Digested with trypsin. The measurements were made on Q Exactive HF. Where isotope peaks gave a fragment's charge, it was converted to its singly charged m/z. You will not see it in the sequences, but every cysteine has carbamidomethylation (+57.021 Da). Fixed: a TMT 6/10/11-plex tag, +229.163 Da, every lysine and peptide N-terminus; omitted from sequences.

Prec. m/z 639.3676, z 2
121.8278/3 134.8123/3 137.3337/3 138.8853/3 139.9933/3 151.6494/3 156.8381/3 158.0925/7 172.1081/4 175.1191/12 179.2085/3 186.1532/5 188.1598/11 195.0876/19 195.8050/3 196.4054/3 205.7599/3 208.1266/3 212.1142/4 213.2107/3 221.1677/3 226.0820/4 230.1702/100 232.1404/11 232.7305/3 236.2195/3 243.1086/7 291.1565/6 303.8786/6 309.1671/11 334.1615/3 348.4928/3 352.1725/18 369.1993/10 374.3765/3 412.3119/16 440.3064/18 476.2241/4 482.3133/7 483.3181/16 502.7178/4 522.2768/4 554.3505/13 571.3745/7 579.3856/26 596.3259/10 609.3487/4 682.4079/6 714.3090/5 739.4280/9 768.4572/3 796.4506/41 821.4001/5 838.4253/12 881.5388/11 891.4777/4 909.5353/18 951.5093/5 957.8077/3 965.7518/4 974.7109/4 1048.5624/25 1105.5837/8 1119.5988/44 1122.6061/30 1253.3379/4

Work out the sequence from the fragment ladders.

In neutral form, the 2+ precursor at m/z 639.3676 has a mass of 1276.721 Da.

We read the y series from the C-terminus, starting from water plus a proton (19.018):
y1 175.1191: +156.1013 = R
y2 232.1404: +57.0213 = G
y3 369.1993: +137.0589 = H
y(n) 596.3259: +227.1266 = maybe A + R, or L/I + N, or Q + V; order not shown
y(n) 838.4253: +242.0994 = maybe N + Q; order not shown
y(n) 951.5093: +113.0840 = L/I
Spacing between the final y ion and MH+: 326.22 = P with the terminal +229.16

Starting from a proton (1.007), the b series reads from the N-terminus:
b2 440.3064: +439.2991 = maybe L/I + P, after taking off the terminal +229.16; order not shown
b3 554.3505: +114.0441 = N
b4 682.4079: +128.0574 = Q
b5 739.4280: +57.0201 = G
b6 796.4506: +57.0226 = G
b7 909.5353: +113.0847 = L/I
Subtract the last b ion from the whole peptide (MH+, less water): 350.18 = a stretch that the mass alone does not identify

Calculated mass 1276.720 Da; matched peptide PINQGGIHGR. The masses do not tell L from I, so that choice is not read from the ladders.

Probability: 99%
What each peak is: 158.0925 is y1-NH3, 175.1191 is y1, 230.1702 is whole tag, 232.1404 is y2, 243.1086 is int. QGG, 352.1725 is y3-NH3, 369.1993 is y3, 412.3119 is a2, 440.3064 is b2, 522.2768 is y5-NH3, 554.3505 is b3, 596.3259 is y6, 682.4079 is b4, 739.4280 is b5, 768.4572 is a6, 796.4506 is b6, 821.4001 is y8-NH3, 838.4253 is y8, 881.5388 is a7, 909.5353 is b7, 951.5093 is y9